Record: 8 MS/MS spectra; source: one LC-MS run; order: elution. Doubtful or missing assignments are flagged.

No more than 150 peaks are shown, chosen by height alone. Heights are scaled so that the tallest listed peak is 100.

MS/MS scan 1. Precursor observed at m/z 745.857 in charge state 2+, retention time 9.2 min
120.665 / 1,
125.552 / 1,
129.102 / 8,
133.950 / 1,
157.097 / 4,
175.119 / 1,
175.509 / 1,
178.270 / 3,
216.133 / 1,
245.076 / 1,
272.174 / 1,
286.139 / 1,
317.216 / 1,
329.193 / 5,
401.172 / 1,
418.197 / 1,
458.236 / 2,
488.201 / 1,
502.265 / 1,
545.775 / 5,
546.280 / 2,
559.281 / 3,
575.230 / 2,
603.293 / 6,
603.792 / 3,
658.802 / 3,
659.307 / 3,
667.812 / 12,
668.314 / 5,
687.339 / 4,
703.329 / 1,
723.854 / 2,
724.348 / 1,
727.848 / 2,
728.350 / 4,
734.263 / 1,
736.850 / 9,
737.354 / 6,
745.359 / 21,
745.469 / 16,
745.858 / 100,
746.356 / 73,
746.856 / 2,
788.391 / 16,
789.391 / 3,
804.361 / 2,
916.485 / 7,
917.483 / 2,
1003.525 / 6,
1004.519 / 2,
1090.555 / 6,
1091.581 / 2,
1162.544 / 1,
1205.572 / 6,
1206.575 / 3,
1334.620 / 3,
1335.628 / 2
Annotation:
* 175.119 = y1+ +R
* 272.174 = y2+ +P
* 329.193 = y3+ +G
* 458.236 = y4+ +E
* 559.281 = y5+ +T
* 687.339 = y6+ +Q
* 788.391 = y7+ +T
* 916.485 = y8+ +K
* 1003.525 = y9+ +S
* 502.265 = y9++
* 1090.555 = y10+ +S
* 545.775 = y10++
* 1205.572 = y11+ +D
* 603.293 = y11++
* 1334.620 = y12+ +E
* 667.812 = y12++
* 157.097 = b2+ +GV
* 286.139 = b3+ +E
* 401.172 = b4+ +D
* 488.201 = b5+ +S
* 575.230 = b6+ +S
* 703.329 = b7+ +K
* 804.361 = b8+ +T
* 1162.544 = b11+ +QTE
* 658.802 = b13++ +GP
* 129.102 = a2+
* 736.850 = p-H2O++
* 745.858 = p++
* 216.133 = internal-SK
* 245.076 = internal-ED
* 546.280 = y10++ 13C
* 603.792 = y11++ 13C
* 659.307 = b13++ 13C
* 668.314 = y12++ 13C
* 737.354 = p-H2O++ 13C
* 746.356 = p++ 13C
* 746.856 = p++ 13C2
* 789.391 = y7+ 13C
* 917.483 = y8+ 13C
* 1004.519 = y9+ 13C
* 1206.575 = y11+ 13C
* 1335.628 = y12+ 13C
Best match: GVEDSSKTQTEGPR
Match confidence: 99%
Protein: Proline-rich transmembrane protein 2 (Prrt2, E9PUL5)
Position in protein: 13-26

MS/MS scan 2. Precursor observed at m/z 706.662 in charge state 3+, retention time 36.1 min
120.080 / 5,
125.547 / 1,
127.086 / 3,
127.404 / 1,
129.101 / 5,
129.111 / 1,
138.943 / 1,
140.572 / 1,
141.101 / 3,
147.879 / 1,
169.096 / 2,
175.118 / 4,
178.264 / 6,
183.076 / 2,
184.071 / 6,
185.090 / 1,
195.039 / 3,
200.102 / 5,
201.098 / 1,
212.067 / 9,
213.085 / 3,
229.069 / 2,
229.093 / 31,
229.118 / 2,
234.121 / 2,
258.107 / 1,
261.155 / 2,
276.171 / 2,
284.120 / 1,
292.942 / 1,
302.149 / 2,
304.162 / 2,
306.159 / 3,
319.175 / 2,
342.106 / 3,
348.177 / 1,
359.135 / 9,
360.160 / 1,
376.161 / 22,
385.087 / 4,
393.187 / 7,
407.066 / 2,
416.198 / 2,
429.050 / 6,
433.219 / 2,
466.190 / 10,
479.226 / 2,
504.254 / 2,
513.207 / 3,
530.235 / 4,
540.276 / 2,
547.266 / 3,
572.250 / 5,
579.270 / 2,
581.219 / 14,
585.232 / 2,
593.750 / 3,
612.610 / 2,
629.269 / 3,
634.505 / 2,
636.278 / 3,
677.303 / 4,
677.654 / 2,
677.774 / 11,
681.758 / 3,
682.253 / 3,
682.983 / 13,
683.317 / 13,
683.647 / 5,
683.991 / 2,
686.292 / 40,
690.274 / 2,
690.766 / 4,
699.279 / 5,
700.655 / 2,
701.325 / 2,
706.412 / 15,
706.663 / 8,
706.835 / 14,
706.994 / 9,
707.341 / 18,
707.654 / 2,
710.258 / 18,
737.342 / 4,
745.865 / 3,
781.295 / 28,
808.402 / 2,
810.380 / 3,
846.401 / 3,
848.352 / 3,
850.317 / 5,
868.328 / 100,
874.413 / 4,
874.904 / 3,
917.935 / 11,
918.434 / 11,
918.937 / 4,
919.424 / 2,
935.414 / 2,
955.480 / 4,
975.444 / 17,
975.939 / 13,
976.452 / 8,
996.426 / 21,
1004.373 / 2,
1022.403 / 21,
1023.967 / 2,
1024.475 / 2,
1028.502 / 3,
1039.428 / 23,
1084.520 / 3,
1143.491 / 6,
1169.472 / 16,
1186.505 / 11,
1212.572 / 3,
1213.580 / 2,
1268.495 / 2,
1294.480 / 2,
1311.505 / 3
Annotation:
* 175.118 = y1+ +R
* 304.162 = y2+ +E
* 745.865 = y11++
* 810.380 = y12++ +E
* 874.413 = y14++ +GA
* 917.935 = y15++ +S
* 975.444 = y16++ +D
* 1023.967 = y17++ +P
* 682.983 = y17+++
* 169.096 = b2+ +AP
* 284.120 = b3+ +D
* 737.342 = y11-NH3++
* 141.101 = a2+
* 700.655 = p-H2O+++
* 706.663 = p+++
* 683.317 = y17+++ 13C
* 683.647 = y17+++ 13C2
* 706.994 = p+++ 13C
* 918.434 = y15++ 13C
* 918.937 = y15++ 13C2
* 975.939 = y16++ 13C
* 1024.475 = y17++ 13C
Best match: APDSGAEVEREKETWEER
Match confidence: 90%
Protein: Microtubule-associated protein 1A (Map1a, Q9QYR6)
Position in protein: 608-625

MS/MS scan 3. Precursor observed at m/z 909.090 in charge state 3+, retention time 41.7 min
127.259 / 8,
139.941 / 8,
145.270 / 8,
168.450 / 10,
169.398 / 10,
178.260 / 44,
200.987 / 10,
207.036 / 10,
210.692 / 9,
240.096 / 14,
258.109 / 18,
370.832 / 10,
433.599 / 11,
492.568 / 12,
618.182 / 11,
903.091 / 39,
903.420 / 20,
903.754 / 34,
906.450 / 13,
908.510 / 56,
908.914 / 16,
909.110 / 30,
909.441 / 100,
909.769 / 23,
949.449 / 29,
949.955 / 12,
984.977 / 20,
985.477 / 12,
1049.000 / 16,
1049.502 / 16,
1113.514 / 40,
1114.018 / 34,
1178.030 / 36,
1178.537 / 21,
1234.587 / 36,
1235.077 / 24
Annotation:
* 949.449 = y15++
* 984.977 = y16++ +A
* 1049.000 = y17++ +Q
* 1113.514 = y18++ +E
* 1178.030 = y19++ +E
* 1234.587 = y20++ +L
* 258.109 = b2+ +EQ
* 240.096 = b2-H2O+
* 903.091 = p-H2O+++
* 903.420 = p-H2O+++ 13C
* 903.754 = p-H2O+++ 13C2
* 949.955 = y15++ 13C
* 985.477 = y16++ 13C
* 1049.502 = y17++ 13C
* 1114.018 = y18++ 13C
* 1178.537 = y19++ 13C
Best match: EQLEEQASQHRLELQEAQDQC[Carbamidomethyl]R
Match confidence: 90%

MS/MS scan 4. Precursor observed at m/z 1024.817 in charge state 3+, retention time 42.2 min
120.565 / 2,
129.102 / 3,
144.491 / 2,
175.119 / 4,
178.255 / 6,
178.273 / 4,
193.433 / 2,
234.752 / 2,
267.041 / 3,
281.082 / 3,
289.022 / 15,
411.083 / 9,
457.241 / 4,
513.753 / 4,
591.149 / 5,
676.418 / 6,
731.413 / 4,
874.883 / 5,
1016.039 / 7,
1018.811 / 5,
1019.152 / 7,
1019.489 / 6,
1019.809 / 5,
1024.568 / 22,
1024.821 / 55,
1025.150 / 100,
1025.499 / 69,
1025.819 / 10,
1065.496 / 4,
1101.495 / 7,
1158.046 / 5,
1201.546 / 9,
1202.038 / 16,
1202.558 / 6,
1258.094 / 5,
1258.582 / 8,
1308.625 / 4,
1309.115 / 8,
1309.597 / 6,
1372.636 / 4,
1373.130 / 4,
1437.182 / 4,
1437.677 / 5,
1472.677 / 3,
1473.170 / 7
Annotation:
* 175.119 = y1+ +R
* 513.753 = y9++
* 1065.496 = y21++
* 1158.046 = y23++ +NA
* 1201.546 = y24++ +S
* 1258.094 = y25++ +L
* 1308.625 = y26++ +T
* 1372.636 = y28++ +GA
* 1437.182 = y29++ +E
* 1472.677 = y30++ +A
* 457.241 = b5+
* 1018.811 = p-H2O+++
* 1024.821 = p+++
* 1019.152 = p-H2O+++ 13C
* 1019.489 = p-H2O+++ 13C2
* 1025.150 = p+++ 13C
* 1202.038 = y24++ 13C
* 1373.130 = y28++ 13C
* 1437.677 = y29++ 13C
* 1473.170 = y30++ 13C
Best match: KAEGATLSNATGAVESTSQAGDRGSVSSYDR
Match confidence: 90%
Protein: Protein kinase C and casein kinase substrate in neurons protein 1 (Pacsin1, Q61644)
Position in protein: 319-349

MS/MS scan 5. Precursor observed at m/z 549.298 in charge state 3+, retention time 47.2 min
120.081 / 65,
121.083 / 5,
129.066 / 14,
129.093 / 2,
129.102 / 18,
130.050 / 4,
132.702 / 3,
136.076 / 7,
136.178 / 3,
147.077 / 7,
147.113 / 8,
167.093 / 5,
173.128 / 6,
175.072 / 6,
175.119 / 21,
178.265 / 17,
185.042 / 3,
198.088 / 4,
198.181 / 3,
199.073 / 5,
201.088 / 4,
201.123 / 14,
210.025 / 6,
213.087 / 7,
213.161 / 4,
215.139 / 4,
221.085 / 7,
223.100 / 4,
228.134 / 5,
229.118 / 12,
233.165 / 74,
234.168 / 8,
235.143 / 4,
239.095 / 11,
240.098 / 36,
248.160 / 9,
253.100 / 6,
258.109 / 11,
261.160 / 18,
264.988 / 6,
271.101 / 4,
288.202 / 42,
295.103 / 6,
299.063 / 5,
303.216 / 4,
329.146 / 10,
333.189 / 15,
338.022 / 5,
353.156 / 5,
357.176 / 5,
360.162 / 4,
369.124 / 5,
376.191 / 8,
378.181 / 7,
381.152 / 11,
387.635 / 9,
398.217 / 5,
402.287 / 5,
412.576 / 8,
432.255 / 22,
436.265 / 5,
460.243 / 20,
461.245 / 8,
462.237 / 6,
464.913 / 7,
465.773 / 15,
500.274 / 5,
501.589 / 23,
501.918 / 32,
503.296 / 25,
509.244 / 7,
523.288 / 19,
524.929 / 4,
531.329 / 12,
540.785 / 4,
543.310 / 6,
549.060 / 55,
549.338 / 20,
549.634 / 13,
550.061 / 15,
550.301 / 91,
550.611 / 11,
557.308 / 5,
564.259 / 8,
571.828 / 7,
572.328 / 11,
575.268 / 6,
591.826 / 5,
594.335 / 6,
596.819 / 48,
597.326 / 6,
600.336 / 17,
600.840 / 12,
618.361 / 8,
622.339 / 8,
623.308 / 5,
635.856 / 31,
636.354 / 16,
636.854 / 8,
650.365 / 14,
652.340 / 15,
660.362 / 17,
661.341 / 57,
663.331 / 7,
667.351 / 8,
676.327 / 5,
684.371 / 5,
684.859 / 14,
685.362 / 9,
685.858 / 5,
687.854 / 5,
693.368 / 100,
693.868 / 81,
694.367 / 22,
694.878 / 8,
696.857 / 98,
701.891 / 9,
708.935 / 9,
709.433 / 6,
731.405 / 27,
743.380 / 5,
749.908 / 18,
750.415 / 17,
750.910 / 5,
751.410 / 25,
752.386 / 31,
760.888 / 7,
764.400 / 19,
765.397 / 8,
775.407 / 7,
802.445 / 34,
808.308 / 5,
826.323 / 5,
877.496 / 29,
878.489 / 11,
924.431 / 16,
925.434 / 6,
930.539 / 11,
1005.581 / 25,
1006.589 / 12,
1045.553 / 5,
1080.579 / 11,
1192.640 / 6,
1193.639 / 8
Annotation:
* 175.119 = y1+ +R
* 333.189 = y3+ +AS
* 432.255 = y4+ +V
* 503.296 = y5+ +A
* 650.365 = y6+ +F
* 764.400 = y7+ +N
* 877.496 = y8+ +L
* 1005.581 = y9+ +K
* 571.828 = y10++ +H
* 600.336 = y11++ +G
* 635.856 = y12++ +A
* 693.368 = y13++ +D
* 749.908 = y14++ +L
* 500.274 = y14+++
* 261.160 = b2+ +FL
* 376.191 = b3+ +D
* 591.826 = y11-NH3++
* 684.859 = y13-NH3++
* 752.386 = b7-NH3+
* 684.371 = b13-NH3++
* 233.165 = a2+
* 357.176 = internal-LDAG
* 381.152 = internal-DAGH
* 436.265 = internal-GHKL
* 120.081 = immonium F
* 121.083 = immonium F 13C
* 234.168 = a2+ 13C
* 600.840 = y11++ 13C
* 636.354 = y12++ 13C
* 636.854 = y12++ 13C2
* 685.362 = y13-NH3++ 13C
* 685.858 = y13-NH3++ 13C2
* 693.868 = y13++ 13C
* 694.367 = y13++ 13C2
* 750.415 = y14++ 13C
* 1006.589 = y9+ 13C
Best match: FLDAGHKLNFAVASR
Match confidence: 99%
Protein: Protein disulfide-isomerase A3 (Pdia3, P27773)
Position in protein: 290-304

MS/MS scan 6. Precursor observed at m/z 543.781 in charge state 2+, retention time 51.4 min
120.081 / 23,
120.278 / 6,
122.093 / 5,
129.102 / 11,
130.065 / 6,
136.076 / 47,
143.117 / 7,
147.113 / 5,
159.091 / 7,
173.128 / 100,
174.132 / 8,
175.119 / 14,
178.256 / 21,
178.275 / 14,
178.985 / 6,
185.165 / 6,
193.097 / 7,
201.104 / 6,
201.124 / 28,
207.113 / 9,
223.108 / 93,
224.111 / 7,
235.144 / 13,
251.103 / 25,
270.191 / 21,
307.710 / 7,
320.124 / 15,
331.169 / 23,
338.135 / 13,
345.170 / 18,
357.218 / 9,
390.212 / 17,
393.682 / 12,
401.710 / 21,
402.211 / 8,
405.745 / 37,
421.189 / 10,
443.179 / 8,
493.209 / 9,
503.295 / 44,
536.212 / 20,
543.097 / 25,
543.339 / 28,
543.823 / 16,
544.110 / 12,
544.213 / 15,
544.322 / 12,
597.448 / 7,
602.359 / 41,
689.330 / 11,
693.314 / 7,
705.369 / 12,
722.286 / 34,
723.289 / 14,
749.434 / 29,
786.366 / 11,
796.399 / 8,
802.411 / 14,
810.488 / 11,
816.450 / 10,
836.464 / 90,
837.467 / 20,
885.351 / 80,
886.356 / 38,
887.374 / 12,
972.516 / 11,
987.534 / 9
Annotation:
* 175.119 = y1+ +R
* 390.212 = y3+ +TN
* 503.295 = y4+ +L
* 602.359 = y5+ +V
* 749.434 = y6+ +F
* 836.464 = y7+ +S
* 251.103 = b2+ +SY
* 338.135 = b3+ +S
* 320.124 = b3-H2O+
* 223.108 = a2+
* 120.081 = immonium F
* 136.076 = immonium Y
* 224.111 = a2+ 13C
* 837.467 = y7+ 13C
Best match: SYSFVLTNR
Match confidence: 99%
Protein: Receptor-type tyrosine-protein phosphatase delta (Ptprd, Q64487)
Position in protein: 1080-1088

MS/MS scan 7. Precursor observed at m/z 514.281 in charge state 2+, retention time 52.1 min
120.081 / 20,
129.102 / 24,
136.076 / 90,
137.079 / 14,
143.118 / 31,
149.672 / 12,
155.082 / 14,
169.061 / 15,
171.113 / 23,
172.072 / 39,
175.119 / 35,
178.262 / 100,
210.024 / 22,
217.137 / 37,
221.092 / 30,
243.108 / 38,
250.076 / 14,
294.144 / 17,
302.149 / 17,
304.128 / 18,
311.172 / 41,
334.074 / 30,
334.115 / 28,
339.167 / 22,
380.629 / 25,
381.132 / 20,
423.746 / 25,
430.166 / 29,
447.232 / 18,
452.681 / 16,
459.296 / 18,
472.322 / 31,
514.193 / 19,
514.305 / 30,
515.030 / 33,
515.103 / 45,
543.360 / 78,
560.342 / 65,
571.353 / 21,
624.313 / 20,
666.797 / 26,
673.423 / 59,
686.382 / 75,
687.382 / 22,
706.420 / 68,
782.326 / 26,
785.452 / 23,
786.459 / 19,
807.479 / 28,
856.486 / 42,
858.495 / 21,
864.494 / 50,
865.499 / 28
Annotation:
* 175.119 = y1+ +R
* 472.322 = y4+ +ALL
* 543.360 = y5+ +A
* 706.420 = y6+ +Y
* 807.479 = y7+ +T
* 864.494 = y8+ +G
* 221.092 = b2+ +YG
* 423.746 = y8-H2O++
* 304.128 = b3-H2O+
* 294.144 = a3+
* 136.076 = immonium Y
* 137.079 = immonium Y 13C
* 865.499 = y8+ 13C
Best match: YGTYAALLR
Match confidence: 99%
Protein: PH and SEC7 domain-containing protein 1 (Psd, Q5DTT2)
Position in protein: 952-960

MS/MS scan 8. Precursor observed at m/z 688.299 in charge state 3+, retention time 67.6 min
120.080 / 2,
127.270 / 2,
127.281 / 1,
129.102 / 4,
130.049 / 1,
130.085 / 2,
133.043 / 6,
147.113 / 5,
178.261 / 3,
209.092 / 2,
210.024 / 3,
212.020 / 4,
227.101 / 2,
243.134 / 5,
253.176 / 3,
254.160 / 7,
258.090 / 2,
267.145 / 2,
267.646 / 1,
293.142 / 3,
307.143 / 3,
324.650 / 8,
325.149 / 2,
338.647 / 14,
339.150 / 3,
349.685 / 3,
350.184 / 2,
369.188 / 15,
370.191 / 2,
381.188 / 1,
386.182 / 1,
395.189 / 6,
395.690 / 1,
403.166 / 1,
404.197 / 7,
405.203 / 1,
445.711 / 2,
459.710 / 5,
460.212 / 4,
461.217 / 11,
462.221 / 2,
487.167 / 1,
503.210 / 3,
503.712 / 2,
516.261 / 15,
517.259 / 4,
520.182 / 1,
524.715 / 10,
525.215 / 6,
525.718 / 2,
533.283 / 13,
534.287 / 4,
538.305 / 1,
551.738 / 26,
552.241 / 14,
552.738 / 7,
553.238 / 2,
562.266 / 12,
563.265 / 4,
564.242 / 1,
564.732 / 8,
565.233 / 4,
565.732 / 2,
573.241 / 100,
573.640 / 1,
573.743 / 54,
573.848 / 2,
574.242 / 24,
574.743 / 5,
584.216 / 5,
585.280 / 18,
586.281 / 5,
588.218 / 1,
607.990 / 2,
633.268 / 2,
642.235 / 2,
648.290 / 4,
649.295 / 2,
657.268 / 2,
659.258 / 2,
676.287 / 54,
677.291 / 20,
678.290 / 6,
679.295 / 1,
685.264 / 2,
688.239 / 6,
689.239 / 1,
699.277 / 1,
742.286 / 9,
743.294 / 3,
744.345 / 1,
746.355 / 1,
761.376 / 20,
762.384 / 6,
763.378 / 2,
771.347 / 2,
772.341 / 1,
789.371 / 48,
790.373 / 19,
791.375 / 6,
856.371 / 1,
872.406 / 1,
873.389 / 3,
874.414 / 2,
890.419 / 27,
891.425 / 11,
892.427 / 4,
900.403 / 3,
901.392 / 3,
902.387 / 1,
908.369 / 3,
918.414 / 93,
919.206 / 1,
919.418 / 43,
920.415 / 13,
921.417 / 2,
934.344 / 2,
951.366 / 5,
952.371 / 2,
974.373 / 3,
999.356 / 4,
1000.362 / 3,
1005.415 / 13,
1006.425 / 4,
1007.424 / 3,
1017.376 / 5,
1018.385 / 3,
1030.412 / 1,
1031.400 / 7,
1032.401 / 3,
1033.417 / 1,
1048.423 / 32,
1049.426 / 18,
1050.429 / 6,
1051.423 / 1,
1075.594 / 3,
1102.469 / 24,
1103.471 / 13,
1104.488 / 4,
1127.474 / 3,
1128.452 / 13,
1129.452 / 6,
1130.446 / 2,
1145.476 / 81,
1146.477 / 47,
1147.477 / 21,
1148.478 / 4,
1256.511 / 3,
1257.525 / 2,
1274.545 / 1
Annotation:
* 789.371 = y7+
* 395.189 = y7++
* 918.414 = y8+ +E
* 459.710 = y8++
* 1274.545 = b11+
* 771.347 = y7-H2O+
* 386.182 = y7-H2O++
* 900.403 = y8-H2O+
* 901.392 = y8-NH3+
* 1127.474 = b10-H2O+
* 685.264 = internal-PEDDMP
* 395.690 = y7++ 13C
* 460.212 = y8++ 13C
* 790.373 = y7+ 13C
* 791.375 = y7+ 13C2
* 919.418 = y8+ 13C
* 920.415 = y8+ 13C2
* 921.417 = y8+ 13C3
Best match: WM[Oxidation]QGAEDLTPEDDMPVGR
Match confidence: 60%

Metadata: Sample from Mus musculus. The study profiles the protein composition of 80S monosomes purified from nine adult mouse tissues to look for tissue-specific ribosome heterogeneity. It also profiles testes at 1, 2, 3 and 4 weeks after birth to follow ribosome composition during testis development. Sample details: material: brain; time: adult; extract: 80S ribosome (monosome) proteins. The sample was digested using trypsin. Instrument used: Orbitrap Fusion Lumos. Fragmentation used: HCD.